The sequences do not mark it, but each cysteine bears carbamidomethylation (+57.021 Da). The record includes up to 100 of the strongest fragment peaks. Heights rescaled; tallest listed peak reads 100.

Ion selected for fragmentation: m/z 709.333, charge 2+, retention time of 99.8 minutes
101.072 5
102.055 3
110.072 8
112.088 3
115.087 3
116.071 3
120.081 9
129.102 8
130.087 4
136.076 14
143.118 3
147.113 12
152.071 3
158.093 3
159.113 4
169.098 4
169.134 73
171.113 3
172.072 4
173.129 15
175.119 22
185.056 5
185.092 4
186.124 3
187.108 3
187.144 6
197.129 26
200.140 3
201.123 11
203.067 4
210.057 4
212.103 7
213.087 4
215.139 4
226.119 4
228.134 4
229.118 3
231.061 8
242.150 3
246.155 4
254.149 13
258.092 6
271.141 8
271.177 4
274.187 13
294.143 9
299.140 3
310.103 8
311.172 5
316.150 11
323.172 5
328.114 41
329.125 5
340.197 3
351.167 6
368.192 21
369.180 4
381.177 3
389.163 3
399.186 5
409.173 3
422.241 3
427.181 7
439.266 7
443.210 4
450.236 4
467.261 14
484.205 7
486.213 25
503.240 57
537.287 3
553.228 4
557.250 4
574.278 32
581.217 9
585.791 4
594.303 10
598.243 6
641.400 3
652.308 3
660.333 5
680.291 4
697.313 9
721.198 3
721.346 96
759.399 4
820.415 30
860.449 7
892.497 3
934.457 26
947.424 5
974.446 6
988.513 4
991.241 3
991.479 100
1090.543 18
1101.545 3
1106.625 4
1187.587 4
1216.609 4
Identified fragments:
  175.119 y1 +R
  246.155 y2 +A
  503.240 y4 +PC
  574.278 y5 +A
  721.346 y6 +F
  820.415 y7 +V
  934.457 y8 +N
  991.479 y9 +G
  1090.543 y10 +V
  1187.587 y11 +P
  594.303 y11 2+
  231.061 b2 +DD
  328.114 b3 +P
  427.181 b4 +V
  484.205 b5 +G
  598.243 b6 +N
  697.313 b7 +V
  158.093 y1-NH3
  389.163 y3-NH3
  486.213 y4-NH3
  557.250 y5-NH3
  974.446 y9-NH3
  585.791 y11-NH3 2+
  310.103 b3-H2O
  409.173 b4-H2O
  581.217 b6-NH3
  680.291 b7-NH3
  203.067 a2
  399.186 a4
  169.098 AP internal
  169.134 PV-CO internal
  172.072 GN internal
  185.092 DP-CO internal
  197.129 PV internal
  213.087 DP internal
  254.149 PVG internal
  258.092 PC internal
  271.141 VGN internal
  329.125 APC internal
  368.192 PVGN internal
  467.261 PVGNV internal
  112.088 R-NH3 immonium
  120.081 F immonium
Match: DDPVGNVFAPCAR (prob. 99%)
Modifications: only the fixed ones | Molecular formula: C60H92N18O20S | Calculated monoisotopic mass: 1416.6456 Da | Bond coverage: 10 of 12 | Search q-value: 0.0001 | Protein match: Histidine acid phosphatase (pho-14, O17373)

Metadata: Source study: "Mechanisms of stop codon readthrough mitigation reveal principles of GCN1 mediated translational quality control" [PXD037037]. Organisms in this study: Caenorhabditis elegans and Homo sapiens. Cleaved with trypsin. Instrument and fragmentation method: Q Exactive HF, HCD.